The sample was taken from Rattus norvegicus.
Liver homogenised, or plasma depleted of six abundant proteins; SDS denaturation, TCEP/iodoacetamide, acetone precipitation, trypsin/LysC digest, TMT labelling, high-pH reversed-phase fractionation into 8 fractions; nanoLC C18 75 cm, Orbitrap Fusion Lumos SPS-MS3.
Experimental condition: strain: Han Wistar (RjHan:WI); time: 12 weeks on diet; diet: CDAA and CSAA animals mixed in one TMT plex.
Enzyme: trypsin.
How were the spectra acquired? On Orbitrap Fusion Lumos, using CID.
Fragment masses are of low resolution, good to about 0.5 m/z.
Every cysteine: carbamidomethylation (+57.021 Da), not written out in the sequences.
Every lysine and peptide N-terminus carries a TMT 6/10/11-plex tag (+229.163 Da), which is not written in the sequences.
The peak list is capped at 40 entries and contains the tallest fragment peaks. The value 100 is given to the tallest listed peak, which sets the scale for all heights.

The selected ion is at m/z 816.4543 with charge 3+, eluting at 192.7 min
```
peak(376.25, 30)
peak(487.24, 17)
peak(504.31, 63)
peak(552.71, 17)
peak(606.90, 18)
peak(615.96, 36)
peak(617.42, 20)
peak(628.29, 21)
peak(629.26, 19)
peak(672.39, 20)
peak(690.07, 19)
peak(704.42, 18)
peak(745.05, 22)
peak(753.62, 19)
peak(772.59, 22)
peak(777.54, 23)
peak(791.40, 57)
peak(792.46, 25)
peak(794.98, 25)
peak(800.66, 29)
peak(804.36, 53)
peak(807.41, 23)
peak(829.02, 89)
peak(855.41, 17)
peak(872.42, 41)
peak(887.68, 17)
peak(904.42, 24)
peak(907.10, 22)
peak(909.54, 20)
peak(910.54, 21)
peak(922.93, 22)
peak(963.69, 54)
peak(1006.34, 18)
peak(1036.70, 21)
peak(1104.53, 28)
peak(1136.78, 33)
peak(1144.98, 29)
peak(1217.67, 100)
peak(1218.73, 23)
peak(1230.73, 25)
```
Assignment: FNNQIEELPTQISSLQK
Chance of being right: 99%
Modifications: only the fixed ones; Precursor error: -2.6 ppm; Share of listed intensity explained: 64%; Specificity: one end was not made by the enzyme; Residues whose order the peaks leave open: F1-E7, P9-Q11
Ion assignments: b8 at 1217.67, b12++ at 829.02, y2 at 504.31, y5 at 791.40, b15-H2O++ at 963.69, b13++ at 872.42, y9++ at 615.96, y1 at 376.25, b7 at 1104.53, y5 13C at 792.46, y9 at 1230.73, y6 at 904.42, b8 13C at 1218.73, b14-H2O++ at 907.10, b11++ at 772.59, b16++ at 1036.70, y10++ at 672.39, y3 at 617.42, y9-H2O++ at 606.90, y4 at 704.42, y2-NH3 at 487.24, b7++ at 552.71